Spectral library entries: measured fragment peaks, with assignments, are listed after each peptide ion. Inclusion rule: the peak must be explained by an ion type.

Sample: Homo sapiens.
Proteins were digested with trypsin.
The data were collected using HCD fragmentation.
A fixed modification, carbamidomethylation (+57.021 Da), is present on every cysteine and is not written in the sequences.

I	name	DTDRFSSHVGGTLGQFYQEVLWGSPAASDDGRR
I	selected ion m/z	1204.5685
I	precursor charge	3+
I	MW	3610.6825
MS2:
112.087: 6 "immonium R-NH3"
159.092: 4 "immonium W"
175.119: 48 "y1+"
252.138: 5 "y4++"
371.216: 5 "y3-NH3+"
388.241: 67 "y3+"
472.731: 16 "y9++"
485.258: 17 "y4-H2O+"
488.210: 9 "b4+"
503.269: 25 "y4+"
516.248: 6 "y10++"
544.758: 9 "y11++"
557.221: 5 "internal PAASDD"
637.796: 12 "y12++"
687.326: 4 "b13++"
694.338: 11 "y13++"
722.308: 5 "b6+"
743.874: 14 "y14++"
779.865: 12 "b15++"
809.344: 5 "b7+"
853.401: 11 "b16++"
926.443: 7 "y9-H2O+"
927.430: 14 "y9-NH3+"
934.931: 6 "b17++"
944.456: 6 "y9+"
946.403: 12 "b8+"
998.962: 10 "b18++"
1014.464: 6 "y10-NH3+"
1017.473: 5 "a9+"
1027.486: 4 "y18++"
1045.473: 21 "b9+"
1054.489: 5 "b19-H2O++"
1054.977: 5 "b19-NH3++"
1063.487: 29 "b19++"
1070.494: 7 "y11-H2O+"
1071.482: 20 "y11-NH3+"
1088.518: 11 "y11+"
1094.206: 26 "y30+++"
1102.493: 6 "b10+"
1104.513: 4 "b20-NH3++"
1113.025: 22 "b20++"
1120.034: 5 "y20++"
1160.552: 13 "b21-H2O++"
1166.226: 35 "y32+++"
1169.568: 15 "b21++"
1198.564: 33 "prec-H2O+++"
1198.899: 100 "prec-NH3+++"
1256.581: 6 "y12-H2O+"
1257.564: 14 "y12-NH3+"
1262.606: 5 "b22++"
1284.121: 12 "y24++"
1326.125: 5 "b24-NH3++"
1370.651: 8 "y13-NH3+"
1373.657: 6 "b13+"
1555.221: 8 "b29++"
1558.711: 4 "b15+"
1562.748: 5 "y29++"
1612.733: 9 "b30++"
1705.807: 5 "b16+"
1719.294: 4 "b32++"
END
Estimated confidence: 99%

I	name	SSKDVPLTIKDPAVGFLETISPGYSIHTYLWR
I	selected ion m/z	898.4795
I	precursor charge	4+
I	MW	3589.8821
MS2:
120.081: 64 "immonium F"
136.076: 78 "immonium Y"
175.119: 34 "y1+"
284.125: 13 "internal DPA"
343.197: 11 "internal KDV"
418.194: 47 "b4+"
438.233: 16 "y6++"
474.284: 12 "y3+"
489.266: 21 "a5+"
499.253: 19 "b5-H2O+"
517.261: 72 "b5+"
637.339: 12 "y4+"
668.395: 21 "internal PLTIKD"
696.855: 79 "y11++"
738.395: 24 "y5+"
740.375: 48 "y12++"
754.922: 14 "b15++"
828.453: 27 "b8+"
875.456: 57 "y6+"
902.957: 13 "y15-H2O++"
941.536: 12 "b9+"
988.525: 18 "y7+"
991.538: 11 "b19-NH3++"
1058.547: 13 "y8-NH3+"
1075.570: 29 "y8+"
1139.626: 13 "y30+++"
1295.660: 14 "y10+"
1392.704: 100 "y11+"
1479.724: 66 "y12+"
END
Estimated confidence: 99%

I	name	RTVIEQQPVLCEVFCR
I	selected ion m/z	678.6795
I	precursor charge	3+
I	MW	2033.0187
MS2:
112.087: 11 "immonium R-NH3"
120.081: 24 "immonium F"
133.043: 16 "immonium C(cam)"
169.133: 46 "internal PV-CO"
175.119: 68 "y1+"
197.127: 27 "internal PV"
357.224: 18 "b3+"
470.308: 45 "b4+"
482.214: 11 "y3+"
581.286: 32 "y4+"
599.355: 63 "b5+"
710.335: 41 "y5+"
727.414: 52 "b6+"
855.472: 100 "b7+"
870.364: 64 "y6+"
983.441: 72 "y7+"
1082.507: 27 "y8+"
1179.565: 70 "y9+"
END
Estimated confidence: 99%